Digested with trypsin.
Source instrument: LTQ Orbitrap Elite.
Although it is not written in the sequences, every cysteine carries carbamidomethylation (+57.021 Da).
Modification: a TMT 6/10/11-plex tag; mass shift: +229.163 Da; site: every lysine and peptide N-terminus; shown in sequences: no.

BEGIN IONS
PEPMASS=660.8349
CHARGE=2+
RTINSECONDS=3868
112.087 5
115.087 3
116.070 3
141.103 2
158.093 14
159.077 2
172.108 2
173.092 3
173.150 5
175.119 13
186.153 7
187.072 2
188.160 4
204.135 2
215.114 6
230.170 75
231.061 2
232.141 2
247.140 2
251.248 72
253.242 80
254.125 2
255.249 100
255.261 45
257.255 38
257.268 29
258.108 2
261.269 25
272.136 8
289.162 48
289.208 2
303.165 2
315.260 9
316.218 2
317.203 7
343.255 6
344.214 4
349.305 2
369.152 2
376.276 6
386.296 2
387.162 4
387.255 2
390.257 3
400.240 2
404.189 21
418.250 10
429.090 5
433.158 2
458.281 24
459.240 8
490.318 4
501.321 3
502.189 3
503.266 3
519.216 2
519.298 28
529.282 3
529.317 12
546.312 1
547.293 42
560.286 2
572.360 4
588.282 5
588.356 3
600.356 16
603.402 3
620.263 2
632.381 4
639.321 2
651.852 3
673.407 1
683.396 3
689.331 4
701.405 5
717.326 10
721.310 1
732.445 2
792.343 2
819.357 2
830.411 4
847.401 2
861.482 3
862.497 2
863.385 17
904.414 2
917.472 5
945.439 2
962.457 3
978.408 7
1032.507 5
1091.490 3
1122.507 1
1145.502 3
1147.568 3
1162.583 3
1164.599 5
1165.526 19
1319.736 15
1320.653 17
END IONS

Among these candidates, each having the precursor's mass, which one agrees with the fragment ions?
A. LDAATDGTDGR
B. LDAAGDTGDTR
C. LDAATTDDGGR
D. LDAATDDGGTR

Choice C (LDAATTDDGGR). Matched b and y ion counts: 12 for A, 9 for B, 17 for C and 11 for D.

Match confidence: very high, 99%
Interpreted peaks:
Imm-R-NH3: 112.09
y1-NH3+: 158.09
y1+: 175.12
y2-NH3+: 215.11
whole tag: 230.17
y2+: 232.14
DAA internal: 258.11
y3-NH3+: 272.14
y3+: 289.16
a1+: 315.26
b1+: 343.26
y4-NH3+: 387.16
y4+: 404.19
TTDD internal: 433.16
b2+: 458.28
a3+: 501.32
y5-NH3+: 502.19
y5+: 519.22
b3+: 529.32
a4+: 572.36
b4+: 600.36
y6+: 620.26
a5+: 673.41
b5-H2O+: 683.40
b5+: 701.41
y7+: 721.31
y8+: 792.34
y9+: 863.39
b7+: 917.47
y10+: 978.41
b8+: 1032.51
parent+: 1320.65